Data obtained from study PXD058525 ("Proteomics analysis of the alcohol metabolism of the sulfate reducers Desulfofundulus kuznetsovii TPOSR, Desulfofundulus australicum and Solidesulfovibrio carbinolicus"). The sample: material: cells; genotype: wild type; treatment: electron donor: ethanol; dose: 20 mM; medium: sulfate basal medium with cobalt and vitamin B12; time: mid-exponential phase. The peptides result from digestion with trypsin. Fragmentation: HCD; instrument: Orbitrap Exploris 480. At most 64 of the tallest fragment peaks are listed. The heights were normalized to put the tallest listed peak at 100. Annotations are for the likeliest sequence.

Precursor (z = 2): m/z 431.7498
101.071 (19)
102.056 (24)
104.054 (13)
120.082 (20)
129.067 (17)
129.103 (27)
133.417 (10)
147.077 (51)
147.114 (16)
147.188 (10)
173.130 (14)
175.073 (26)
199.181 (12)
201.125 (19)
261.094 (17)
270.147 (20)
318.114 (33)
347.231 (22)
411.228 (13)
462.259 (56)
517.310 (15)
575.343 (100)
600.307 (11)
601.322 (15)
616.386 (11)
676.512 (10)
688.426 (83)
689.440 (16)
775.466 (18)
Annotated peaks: 147.114: y(1) +K, 347.231: y(3) +SL, 462.259: y(4) +D, 575.343: y(5) +I, 688.426: y(6) +L, 775.466: y(7) +S, 175.073: b(2) +SS, 129.103: y(1)-H2O, 270.147: b(3)-H2O, 147.077: a(2), 173.130: SL-CO internal, 201.125: SL internal
Ranking:
#1 SSLIDSLK - 99%
Monoisotopic mass: 861.4807 Da
Backbone bonds with an ion: 6 of 7
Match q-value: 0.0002
Protein: Polysaccharide biosynthesis protein (C3Y92_18940, A0A4P6HPH4)
Protein positions: 289-296
Neutral mass: 861.485 Da
Order taken from the database: S6-L7